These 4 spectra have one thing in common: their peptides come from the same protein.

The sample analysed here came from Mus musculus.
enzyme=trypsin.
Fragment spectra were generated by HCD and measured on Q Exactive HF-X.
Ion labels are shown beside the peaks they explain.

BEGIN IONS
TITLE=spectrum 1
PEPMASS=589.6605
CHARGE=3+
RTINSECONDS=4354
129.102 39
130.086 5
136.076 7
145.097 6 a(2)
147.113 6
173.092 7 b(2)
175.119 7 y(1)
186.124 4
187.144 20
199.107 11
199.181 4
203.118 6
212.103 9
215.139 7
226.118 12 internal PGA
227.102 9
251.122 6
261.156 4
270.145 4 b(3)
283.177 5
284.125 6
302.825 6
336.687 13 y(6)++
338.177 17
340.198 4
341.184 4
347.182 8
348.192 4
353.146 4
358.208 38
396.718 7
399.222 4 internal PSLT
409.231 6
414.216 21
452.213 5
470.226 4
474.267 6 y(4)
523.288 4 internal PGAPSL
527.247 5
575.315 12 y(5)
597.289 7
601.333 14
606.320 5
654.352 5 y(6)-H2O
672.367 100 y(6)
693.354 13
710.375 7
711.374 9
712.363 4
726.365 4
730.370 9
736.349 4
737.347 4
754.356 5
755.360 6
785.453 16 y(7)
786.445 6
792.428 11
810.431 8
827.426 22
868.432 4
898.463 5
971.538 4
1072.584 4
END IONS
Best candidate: ATPGAPSLTSVIPTAVER
Confidence: very strong
Next best: none close
Likely interfering peptide: FMQTFVLAPEGSVPNK, charge 3, m/z 588.97; its peaks: 147.113 (y(1)); 261.156 (y(2)); 358.208 (y(3)); 601.333 (y(6)); 730.370 (y(7)); 754.356 (b(6)); 827.426 (y(8)); 898.463 (y(9))

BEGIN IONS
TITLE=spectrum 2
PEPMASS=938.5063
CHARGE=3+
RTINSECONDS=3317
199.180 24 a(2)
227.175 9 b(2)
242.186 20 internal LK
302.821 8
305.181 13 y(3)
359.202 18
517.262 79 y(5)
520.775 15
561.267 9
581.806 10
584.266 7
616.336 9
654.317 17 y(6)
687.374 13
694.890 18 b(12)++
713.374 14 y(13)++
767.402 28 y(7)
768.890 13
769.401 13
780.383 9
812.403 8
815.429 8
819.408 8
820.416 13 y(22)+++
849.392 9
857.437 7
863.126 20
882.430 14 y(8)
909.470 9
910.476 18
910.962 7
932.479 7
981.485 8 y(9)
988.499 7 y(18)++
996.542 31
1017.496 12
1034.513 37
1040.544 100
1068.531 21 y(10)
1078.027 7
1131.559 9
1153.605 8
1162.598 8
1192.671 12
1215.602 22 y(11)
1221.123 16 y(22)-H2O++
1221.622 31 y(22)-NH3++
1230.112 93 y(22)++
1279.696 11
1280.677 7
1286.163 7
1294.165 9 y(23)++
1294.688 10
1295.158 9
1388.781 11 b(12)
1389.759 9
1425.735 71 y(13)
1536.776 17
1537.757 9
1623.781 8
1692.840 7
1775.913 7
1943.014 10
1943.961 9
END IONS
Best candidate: LLKPTWVNHNGKPIFSVDIHPDGTK
Confidence: very strong
Next best: none close

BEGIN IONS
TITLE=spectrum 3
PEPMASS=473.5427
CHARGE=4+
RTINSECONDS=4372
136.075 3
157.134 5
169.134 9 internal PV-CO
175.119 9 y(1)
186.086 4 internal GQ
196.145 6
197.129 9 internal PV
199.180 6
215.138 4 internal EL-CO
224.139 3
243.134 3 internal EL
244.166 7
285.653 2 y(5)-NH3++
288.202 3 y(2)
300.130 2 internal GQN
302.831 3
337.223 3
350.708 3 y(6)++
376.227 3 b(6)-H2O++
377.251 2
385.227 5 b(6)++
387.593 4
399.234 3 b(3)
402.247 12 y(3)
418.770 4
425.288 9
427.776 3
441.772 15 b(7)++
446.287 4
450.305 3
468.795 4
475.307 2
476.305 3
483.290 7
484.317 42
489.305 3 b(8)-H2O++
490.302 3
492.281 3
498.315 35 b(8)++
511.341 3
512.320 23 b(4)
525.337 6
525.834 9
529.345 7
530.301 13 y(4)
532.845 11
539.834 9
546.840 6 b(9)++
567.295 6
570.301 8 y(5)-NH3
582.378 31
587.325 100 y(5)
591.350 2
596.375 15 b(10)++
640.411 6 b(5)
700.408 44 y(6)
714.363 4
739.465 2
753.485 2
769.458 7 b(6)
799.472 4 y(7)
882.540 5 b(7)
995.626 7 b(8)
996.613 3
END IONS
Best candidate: RELLKELLPVIGQNLR
Confidence: very strong
Next best: none close

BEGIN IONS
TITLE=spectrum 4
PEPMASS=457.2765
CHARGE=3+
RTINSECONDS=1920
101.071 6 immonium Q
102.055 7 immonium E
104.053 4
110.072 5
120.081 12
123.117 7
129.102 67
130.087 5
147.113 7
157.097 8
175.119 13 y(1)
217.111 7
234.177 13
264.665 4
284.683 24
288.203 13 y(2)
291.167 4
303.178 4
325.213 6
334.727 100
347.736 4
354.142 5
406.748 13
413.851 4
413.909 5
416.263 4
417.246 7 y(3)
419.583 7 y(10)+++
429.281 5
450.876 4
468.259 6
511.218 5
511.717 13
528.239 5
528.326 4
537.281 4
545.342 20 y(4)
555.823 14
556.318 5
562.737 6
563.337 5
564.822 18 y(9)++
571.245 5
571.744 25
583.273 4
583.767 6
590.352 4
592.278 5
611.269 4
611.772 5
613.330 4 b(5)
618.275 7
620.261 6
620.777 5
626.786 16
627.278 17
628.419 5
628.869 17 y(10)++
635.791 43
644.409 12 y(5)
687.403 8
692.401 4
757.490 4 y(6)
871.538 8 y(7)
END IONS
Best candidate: LKEQNLVKELR
Confidence: very strong
Next best: none close
Likely interfering peptide: DRPVSQPSLVGSK, charge 3, m/z 457.25; its peaks: 147.113 (y(1)); 291.167 (y(3)); 468.259 (b(4)); 590.352 (y(6)); 687.403 (y(7))

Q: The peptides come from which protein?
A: Protein HIRA (Hira, Q61666).

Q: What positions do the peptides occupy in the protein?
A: LLKPTWVNHNGKPIFSVDIHPDGTK (3-27), ATPGAPSLTSVIPTAVER (574-591), LKEQNLVKELR (592-602), RELLKELLPVIGQNLR (982-997).

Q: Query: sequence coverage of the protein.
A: The peptides include 70 of the 1015 residues of the protein (7%).